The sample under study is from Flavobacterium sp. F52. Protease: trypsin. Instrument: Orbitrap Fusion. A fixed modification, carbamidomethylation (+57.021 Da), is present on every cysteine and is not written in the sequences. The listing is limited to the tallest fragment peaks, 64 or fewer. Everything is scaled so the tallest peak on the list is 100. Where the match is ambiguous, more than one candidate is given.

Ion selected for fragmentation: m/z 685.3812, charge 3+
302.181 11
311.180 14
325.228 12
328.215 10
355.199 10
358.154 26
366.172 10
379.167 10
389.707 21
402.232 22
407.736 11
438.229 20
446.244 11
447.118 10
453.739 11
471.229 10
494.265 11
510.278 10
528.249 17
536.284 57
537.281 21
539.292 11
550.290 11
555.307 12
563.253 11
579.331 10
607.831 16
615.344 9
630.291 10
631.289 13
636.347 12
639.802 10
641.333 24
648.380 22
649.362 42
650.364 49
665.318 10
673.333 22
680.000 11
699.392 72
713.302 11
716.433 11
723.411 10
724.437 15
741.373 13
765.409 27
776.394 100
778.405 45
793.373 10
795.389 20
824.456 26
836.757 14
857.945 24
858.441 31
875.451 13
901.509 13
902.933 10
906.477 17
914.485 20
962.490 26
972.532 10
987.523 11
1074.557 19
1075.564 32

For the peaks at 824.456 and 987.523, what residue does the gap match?
The distance between the peaks is 163.067, which fits the residue mass of tyrosine (Y), 163.063.

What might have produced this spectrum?
ILLGEMPLLSYTALHPSAK (0.99)

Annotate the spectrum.
y4 at 402.23, y5 at 539.29, y7 at 723.41, y8 at 824.46, y9 at 987.52, y9²⁺ at 494.27, y10 at 1074.56, y13²⁺ at 699.39, y16²⁺ at 857.95, y17²⁺ at 914.49, y16²⁺ isotope at 858.44

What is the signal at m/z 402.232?
m/z 402.232 = y4; the last 4 residues (PSAK), charge 1+.

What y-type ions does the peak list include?
y4, y5, y7, y8, y9, y10, y13, y16 and y17.